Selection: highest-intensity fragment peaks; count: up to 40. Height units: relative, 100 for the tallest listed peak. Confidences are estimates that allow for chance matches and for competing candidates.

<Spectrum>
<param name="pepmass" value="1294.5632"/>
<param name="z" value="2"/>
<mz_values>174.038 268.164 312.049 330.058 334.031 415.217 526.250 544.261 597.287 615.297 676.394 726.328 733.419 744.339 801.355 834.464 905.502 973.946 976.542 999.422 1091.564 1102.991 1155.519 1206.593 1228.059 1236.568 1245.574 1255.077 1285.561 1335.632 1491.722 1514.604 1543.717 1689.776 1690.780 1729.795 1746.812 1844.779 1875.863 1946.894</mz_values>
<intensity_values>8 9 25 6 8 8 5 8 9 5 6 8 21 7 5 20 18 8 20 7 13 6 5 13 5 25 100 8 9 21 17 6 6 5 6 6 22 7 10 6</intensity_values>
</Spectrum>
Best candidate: ATLEEAEGES[Phospho]GVEDDAATGSSNKLK (confident, 99%)
Elemental formula: C101H167N28O49P
Theoretical neutral mass: 2587.1174 Da
Precursor neutral mass: 2587.112 Da
Stretches of unproven order: A1-E4, E9-S10, G11-V12, S20-K25
What each peak is: 268.16 -> b3-H2O | 415.22 -> b4 | 526.25 -> b5-H2O | 544.26 -> b5 | 597.29 -> b6-H2O | 615.30 -> b6 | 676.39 -> y6 | 726.33 -> b7-H2O | 733.42 -> y7 | 744.34 -> b7 | 801.36 -> b8 | 834.46 -> y8 | 905.50 -> y9 | 973.95 -> y20-H3PO4(2+) | 976.54 -> y10 | 999.42 -> b10-H3PO4 | 1091.56 -> y11 | 1102.99 -> y22-H3PO4(2+) | 1155.52 -> b12-H3PO4 | 1206.59 -> y12 | 1245.57 -> prec-H3PO4(2+) | 1285.56 -> prec-H2O(2+) | 1335.63 -> y13 | 1491.72 -> y15 | 1514.60 -> b15-H3PO4 | 1689.78 -> y17-H3PO4 | 1690.78 -> y17-H3PO4+i | 1746.81 -> y18-H3PO4 | 1844.78 -> y18 | 1875.86 -> y19-H3PO4 | 1946.89 -> y20-H3PO4

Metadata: Species in the dataset: Saccharomyces cerevisiae and Homo sapiens. What were the spectra measured on? Orbitrap Fusion Lumos.